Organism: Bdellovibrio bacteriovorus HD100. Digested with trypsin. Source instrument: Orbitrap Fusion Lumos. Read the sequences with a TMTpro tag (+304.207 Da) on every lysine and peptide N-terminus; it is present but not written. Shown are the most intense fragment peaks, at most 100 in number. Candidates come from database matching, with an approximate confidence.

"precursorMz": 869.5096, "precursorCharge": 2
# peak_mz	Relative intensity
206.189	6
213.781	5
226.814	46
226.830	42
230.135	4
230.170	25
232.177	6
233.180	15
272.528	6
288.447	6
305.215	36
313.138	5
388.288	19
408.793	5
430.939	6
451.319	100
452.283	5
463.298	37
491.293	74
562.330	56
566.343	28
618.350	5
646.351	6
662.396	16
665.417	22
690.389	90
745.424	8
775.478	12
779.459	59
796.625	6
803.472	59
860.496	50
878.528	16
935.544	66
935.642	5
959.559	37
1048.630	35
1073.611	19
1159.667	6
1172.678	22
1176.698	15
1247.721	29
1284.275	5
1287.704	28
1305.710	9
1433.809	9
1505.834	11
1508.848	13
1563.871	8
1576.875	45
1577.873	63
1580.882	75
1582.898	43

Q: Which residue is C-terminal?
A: Lysine, i.e. K.

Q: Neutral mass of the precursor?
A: 1737.005 Da, found by subtracting 1.00728 from the m/z and multiplying the difference by 2.

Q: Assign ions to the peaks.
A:
- 451.319: y1 +K
- 566.343: y2 +D
- 665.417: y3 +V
- 779.459: y4 +N
- 878.528: y5 +V
- 935.544: y6 +G
- 1048.630: y7 +L
- 1176.698: y8 +Q
- 1247.721: y9 +A
- 491.293: b1 +W
- 562.330: b2 +A
- 690.389: b3 +Q
- 803.472: b4 +L
- 860.496: b5 +G
- 959.559: b6 +V
- 1073.611: b7 +N
- 1172.678: b8 +V
- 1287.704: b9 +D
- 1159.667: y8-NH3
- 463.298: a1
- 662.396: a3
- 775.478: a4
- 305.215: intact tag

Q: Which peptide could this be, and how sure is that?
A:
1. WAQLGVNVDK [99%]

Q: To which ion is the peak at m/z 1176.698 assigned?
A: The annotation at m/z 1176.698 is y8, which stands for the last 8 residues (QLGVNVDK), charge 1+.